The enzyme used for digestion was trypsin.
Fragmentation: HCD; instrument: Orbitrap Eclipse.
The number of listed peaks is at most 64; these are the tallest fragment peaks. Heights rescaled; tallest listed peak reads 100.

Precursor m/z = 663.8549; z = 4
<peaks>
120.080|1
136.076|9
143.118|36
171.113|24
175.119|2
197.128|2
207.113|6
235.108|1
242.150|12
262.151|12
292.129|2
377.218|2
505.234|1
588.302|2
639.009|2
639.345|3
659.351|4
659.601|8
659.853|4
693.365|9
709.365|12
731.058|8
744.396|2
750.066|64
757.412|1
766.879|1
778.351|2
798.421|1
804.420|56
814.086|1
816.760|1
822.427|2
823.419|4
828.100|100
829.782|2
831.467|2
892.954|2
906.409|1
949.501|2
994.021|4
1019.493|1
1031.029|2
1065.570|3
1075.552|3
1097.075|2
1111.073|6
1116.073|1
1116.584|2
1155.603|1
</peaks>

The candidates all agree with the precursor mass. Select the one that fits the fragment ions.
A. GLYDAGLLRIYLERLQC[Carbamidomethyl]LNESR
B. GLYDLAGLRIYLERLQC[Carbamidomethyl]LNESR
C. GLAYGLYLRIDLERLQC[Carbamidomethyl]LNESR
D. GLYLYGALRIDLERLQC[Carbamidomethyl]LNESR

(C)

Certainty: confident
Interpreted peaks: y1 +R 175.119; y2 +S 262.151; y4 +NE 505.234; y6 +C[Carbamidomethyl]L 778.351; y7 +Q 906.409; y8 +L 1019.493; y9^2 +R 588.302; y11^2 +LE 709.365; y12^2 +D 766.879; y13^2 +I 823.419; y15^3 +LR 639.009; y16^3 +Y 693.365; y17^3 +L 731.058; y18^3 +G 750.066; y19^3 +Y 804.420; y20^3 +A 828.100; b2 +GL 171.113; b3 +A 242.150; y14-NH3^2 892.954; y15-NH3^2 949.501; y16-NH3^2 1031.029; y18-NH3^2 1116.073; b18-H2O^2 1065.570; a2 143.118; precursor-H2O^4 659.351; precursor-NH3^4 659.601; int. AY-CO 207.113; int. AY 235.108; int. AYG 292.129; immonium Y 136.076; y15^3 iso1 639.345; precursor-NH3^4 iso1 659.853; y18-NH3^2 iso1 1116.584